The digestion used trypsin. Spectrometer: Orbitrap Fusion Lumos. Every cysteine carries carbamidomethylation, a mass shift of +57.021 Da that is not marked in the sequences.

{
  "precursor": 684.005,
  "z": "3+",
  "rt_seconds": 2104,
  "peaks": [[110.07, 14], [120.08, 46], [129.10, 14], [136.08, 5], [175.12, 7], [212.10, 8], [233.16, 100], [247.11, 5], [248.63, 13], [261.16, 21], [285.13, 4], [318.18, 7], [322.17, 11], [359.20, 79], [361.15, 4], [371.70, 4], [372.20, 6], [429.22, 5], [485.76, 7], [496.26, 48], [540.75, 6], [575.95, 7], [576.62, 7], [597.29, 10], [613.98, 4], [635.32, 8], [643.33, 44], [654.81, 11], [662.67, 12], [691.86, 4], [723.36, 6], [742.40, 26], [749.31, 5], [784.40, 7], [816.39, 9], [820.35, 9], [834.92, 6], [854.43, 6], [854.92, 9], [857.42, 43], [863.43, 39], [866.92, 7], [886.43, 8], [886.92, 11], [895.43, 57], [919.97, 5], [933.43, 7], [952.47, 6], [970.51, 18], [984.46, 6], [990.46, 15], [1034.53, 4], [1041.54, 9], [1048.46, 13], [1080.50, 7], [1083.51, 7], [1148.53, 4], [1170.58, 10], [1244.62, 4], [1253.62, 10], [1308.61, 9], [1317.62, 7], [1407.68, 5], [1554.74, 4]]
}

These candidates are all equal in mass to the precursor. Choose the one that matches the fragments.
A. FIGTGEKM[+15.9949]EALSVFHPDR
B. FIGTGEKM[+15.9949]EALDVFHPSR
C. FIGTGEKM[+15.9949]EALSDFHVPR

B, that is, FIGTGEKM[+15.9949]EALDVFHPSR. Matching b and y ions: 17 for A, 28 for B and 17 for C.

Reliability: near certain, 99%
Peak assignments: 233.16 (a2) | 359.20 (y3) | 895.43 (y16^2+) | 496.26 (y4) | 120.08 (imm(F)) | 643.33 (y5) | 857.42 (y7) | 863.43 (y16-CH4SO^2+) | 742.40 (y6) | 261.16 (b2) | 970.51 (y8) | 110.07 (imm(H)) | 248.63 (y4^2+) | 662.67 (p-CH4SO^3+) | 322.17 (y5^2+) | 886.92 (y16-NH3^2+) | 654.81 (b12^2+) | 1170.58 (y10) | 597.29 (b11^2+) | 1253.62 (y11-CH4SO) | 1041.54 (y9) | 816.39 (y14^2+) | 1308.61 (b12) | 886.43 (b16-NH3^2+) | 784.40 (y14-CH4SO^2+) | 1080.50 (b10) | 866.92 (y15^2+) | 485.76 (y8^2+) | 318.18 (b3) | 1317.62 (y11) | 175.12 (y1) | 834.92 (y15-CH4SO^2+) | 723.36 (y12^2+) | 540.75 (b10^2+) | 429.22 (y7^2+) | 1407.68 (b13) | 371.70 (y6^2+) | 1554.74 (b14) | 1244.62 (b12-CH4SO) | 285.13 (int(FH))